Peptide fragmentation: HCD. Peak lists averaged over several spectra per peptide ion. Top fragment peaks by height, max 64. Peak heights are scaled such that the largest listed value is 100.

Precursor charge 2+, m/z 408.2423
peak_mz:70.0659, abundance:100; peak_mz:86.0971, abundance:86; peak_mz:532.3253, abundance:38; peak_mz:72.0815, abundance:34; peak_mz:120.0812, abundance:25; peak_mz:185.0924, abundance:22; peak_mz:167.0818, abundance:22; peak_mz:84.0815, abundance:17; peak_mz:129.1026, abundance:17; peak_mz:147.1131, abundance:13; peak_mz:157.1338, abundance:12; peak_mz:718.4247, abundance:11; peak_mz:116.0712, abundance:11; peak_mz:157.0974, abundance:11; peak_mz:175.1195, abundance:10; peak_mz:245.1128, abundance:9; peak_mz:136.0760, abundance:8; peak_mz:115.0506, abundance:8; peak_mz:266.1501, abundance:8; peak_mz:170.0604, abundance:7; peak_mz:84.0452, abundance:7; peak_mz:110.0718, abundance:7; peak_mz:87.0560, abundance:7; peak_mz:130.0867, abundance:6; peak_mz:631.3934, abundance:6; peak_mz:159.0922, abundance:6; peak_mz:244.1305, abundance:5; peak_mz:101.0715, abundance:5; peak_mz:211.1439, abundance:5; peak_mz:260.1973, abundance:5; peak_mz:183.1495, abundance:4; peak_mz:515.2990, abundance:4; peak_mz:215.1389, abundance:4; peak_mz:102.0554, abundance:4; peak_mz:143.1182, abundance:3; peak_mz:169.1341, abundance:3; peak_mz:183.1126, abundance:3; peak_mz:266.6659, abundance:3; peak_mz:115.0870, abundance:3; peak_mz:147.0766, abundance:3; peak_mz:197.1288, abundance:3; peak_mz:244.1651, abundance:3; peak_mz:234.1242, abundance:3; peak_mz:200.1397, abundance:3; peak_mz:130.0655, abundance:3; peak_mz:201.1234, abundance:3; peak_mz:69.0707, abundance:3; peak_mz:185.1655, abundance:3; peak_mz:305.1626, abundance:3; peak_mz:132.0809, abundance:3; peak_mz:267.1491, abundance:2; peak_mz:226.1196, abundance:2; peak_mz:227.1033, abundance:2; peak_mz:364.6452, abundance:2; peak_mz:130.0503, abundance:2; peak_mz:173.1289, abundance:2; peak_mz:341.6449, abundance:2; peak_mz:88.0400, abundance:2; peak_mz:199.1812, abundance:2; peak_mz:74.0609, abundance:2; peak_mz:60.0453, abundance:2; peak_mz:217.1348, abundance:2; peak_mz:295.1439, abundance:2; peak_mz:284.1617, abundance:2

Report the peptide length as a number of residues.
It has 7 residues.

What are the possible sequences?
* PSVPLFR: fairly high, 95%

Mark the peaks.
imm(S) 60.0453
imm(P) 70.0659
imm(V) 72.0815
imm(L/I) 86.0971
imm(F) 120.0812
a2 157.0974
b2-H2O 167.0818
VP-CO internal 169.1341
y1 175.1195
PL-CO internal 183.1495
b2 185.0924
VP internal 197.1288
PL internal 211.1439
b3-H2O 266.1501
y4(2+) 266.6659
b3-H2O+i 267.1491
b3 284.1617
y2-NH3 305.1626
y4-NH3 515.2990
y4 532.3253
y5 631.3934
y6 718.4247

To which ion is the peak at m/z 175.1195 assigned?
The signal at m/z 175.1195 corresponds to y1, namely the last residue (R), charge 1+.

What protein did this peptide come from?
Glyoxylate/hydroxypyruvate reductase A (ghrA, P75913), residues 83 to 89.